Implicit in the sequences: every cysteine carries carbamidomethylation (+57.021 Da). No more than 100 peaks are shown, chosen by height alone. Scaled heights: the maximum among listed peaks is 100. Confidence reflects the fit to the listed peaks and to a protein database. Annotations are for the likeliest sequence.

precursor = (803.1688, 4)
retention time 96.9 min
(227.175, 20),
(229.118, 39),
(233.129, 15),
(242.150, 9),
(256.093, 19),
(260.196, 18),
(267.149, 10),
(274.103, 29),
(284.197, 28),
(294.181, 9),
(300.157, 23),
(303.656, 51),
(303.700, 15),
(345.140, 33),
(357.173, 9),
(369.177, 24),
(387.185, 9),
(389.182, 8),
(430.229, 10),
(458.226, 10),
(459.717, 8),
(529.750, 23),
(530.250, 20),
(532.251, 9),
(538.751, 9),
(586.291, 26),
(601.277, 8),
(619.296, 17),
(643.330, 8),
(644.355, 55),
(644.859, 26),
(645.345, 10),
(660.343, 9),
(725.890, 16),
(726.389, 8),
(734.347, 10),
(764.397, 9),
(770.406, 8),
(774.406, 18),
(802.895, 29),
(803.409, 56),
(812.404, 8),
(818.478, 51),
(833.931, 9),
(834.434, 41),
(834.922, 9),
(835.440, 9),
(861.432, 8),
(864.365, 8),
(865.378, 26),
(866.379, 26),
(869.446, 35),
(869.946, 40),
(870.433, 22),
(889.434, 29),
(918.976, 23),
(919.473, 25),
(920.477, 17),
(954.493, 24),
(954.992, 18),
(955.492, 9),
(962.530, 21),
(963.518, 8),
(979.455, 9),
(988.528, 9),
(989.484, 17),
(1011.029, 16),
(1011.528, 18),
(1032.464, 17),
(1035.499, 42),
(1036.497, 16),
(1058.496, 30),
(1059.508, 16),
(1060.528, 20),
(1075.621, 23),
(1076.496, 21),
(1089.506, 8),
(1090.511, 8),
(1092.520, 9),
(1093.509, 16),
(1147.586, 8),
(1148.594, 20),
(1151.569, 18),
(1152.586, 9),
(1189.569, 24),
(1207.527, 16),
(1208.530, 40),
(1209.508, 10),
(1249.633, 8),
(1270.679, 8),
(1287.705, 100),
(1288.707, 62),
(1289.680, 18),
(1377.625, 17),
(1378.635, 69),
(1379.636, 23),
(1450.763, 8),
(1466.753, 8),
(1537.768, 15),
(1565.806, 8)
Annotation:
m/z 242.150: internal ALG
m/z 256.093: b3-H2O
m/z 260.196: y2
m/z 274.103: b3
m/z 284.197: internal LAV
m/z 300.157: internal DAL
m/z 345.140: b4
m/z 357.173: internal DALG
m/z 387.185: internal SDAL
m/z 430.229: a5
m/z 458.226: b5
m/z 459.717: b9(2+)
m/z 529.750: b11-H2O(2+)
m/z 530.250: b11-H2O(2+) 13C
m/z 538.751: b11(2+)
m/z 586.291: b12-H2O(2+)
m/z 643.330: b7
m/z 644.355: y11(2+)
m/z 644.859: y11(2+) 13C
m/z 725.890: y12(2+)
m/z 726.389: y12(2+) 13C
m/z 833.931: y14(2+)
m/z 834.434: y7
m/z 835.440: y7 13C
m/z 869.446: y15(2+)
m/z 869.946: y15(2+) 13C
m/z 918.976: y16(2+)
m/z 919.473: y16(2+) 13C
m/z 954.493: y17(2+)
m/z 954.992: y17(2+) 13C
m/z 955.492: y17(2+) 13C2
m/z 962.530: y8
m/z 989.484: b10
m/z 1011.029: y18(2+)
m/z 1011.528: y18(2+) 13C
m/z 1058.496: b11-H2O
m/z 1059.508: b11-H2O 13C
m/z 1075.621: y9
m/z 1076.496: b11
m/z 1189.569: b12
m/z 1270.679: y11-NH3
m/z 1287.705: y11
m/z 1288.707: y11 13C
m/z 1450.763: y12
m/z 1466.753: b28-H2O(2+)
m/z 1537.768: y13
Shortlist:
1) ASDALGKQM(ox)ASILAVAESYPDLKANQNFLK (99%)
Modifications: oxidation on M9; Formula: C141H229N37O46S; Calculated monoisotopic mass: 3208.6438 Da; Precursor mass error: +0.7 ppm; Bond coverage: 19 of 29; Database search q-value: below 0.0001; Measured neutral mass: 3208.646 Da; Residues the ladder does not order: A1-D3, G6-K7, Q8-M9, P20-D21, A24-F28, L29-K30

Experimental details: The sample originates from Streptococcus mutans serotype C. Streptococcus mutans wild type and deletion mutants of sortase A and the 4'-phosphopantetheinyl transferase Sfp were compared. These runs are the proteomes of cytoplasmic membrane preparations from each strain. The design tests how the gene deletions change the membrane proteome. Recorded for this sample: material: cytoplasmic membrane; medium: Terleckyj defined medium; genotype: wild type. The protease here was trypsin. The mass spectrometer used for acquisition was Q Exactive HF.